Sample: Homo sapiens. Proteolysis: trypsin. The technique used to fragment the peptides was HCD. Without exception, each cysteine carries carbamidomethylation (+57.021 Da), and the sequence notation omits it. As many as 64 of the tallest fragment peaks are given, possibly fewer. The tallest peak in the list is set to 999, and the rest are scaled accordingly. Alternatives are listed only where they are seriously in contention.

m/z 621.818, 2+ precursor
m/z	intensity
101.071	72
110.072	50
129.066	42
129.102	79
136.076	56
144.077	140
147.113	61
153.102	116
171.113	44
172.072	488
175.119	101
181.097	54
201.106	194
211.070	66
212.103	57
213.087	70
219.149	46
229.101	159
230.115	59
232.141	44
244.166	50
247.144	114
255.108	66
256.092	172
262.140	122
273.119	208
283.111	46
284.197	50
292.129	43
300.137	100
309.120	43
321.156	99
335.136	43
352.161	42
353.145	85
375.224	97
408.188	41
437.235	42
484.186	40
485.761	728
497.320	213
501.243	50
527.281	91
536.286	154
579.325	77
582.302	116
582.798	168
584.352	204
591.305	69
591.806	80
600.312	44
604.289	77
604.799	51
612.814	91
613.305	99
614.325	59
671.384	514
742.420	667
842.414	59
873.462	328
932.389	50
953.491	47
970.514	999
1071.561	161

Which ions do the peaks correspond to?
970.514 [y9] | 485.761 [y9++] | 742.420 [y7] | 671.384 [y6] | 172.072 [b1] | 873.462 [y8] | 497.320 [y4] | 273.119 [b2] | 584.352 [y5] | 201.106 [int(PM-CO)] | 256.092 [b2-NH3] | 1071.561 [y10] | 229.101 [int(PM)] | 536.286 [y10++] | 144.077 [a1] | 300.137 [int(PMA)] | 613.305 [precursor-NH3++] | 612.814 [precursor-H2O++] | 527.281 [y10-H2O++] | 353.145 [b3-NH3] | 129.102 [y1-H2O] | 101.071 [immonium Q] | 255.108 [b2-H2O] | 147.113 [y1] | 244.166 [y2] | 953.491 [y9-NH3] | 437.235 [y8++] | 352.161 [b3-H2O] | 484.186 [b4-NH3]

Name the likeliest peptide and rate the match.
- [+43.0058]-QTPMASSPRPK | 99%

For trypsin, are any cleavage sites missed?
It has none.

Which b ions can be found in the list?
b1 and b2.